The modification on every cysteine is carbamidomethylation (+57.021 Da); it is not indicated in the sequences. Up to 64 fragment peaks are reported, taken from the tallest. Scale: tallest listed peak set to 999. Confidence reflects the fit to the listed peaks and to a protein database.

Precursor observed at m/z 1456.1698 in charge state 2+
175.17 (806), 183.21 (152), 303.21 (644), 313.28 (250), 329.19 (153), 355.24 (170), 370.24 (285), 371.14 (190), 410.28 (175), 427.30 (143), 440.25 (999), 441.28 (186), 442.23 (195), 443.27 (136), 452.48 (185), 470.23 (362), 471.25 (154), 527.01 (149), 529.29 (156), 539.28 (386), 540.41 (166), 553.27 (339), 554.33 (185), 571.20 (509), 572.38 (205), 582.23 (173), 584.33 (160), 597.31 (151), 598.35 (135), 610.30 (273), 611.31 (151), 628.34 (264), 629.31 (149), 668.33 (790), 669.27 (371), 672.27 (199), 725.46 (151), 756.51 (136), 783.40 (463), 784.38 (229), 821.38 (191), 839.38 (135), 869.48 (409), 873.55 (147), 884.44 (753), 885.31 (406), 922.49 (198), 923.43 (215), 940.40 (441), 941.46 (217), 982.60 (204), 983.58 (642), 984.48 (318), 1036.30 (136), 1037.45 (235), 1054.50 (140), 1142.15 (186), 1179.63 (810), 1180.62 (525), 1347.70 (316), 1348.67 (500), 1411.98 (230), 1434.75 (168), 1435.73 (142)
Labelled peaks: y1 +R 175.17, y2 +Q 303.21, y3 +H 440.25, y4 +V 539.28, y5 +E 668.33, y6 +D 783.40, y7 +T 884.44, y8 +V 983.58, y10 +PV 1179.63, y12 +PA 1347.70, y13 +S 1434.75, y22^2 1142.15, b7 629.31, b10 +PNT 941.46, b10-H2O 923.43, b12-H2O 1037.45, y3 isotope 441.28, y4 isotope 540.41, y5 isotope 669.27, y6 isotope 784.38, y7 isotope 885.31, y8 isotope 984.48, y10 isotope 1180.62, y13 isotope 1435.73
Leading candidate: (fo)-VGNGDTGPNTGGMGAYSPAPVVTDEVHQR
Confidence: 80%

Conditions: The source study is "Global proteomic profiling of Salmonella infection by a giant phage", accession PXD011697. The peptides come from proteins digested with trypsin. Spectra from Orbitrap Fusion Lumos. Expect fragment mass errors of up to 0.5 m/z.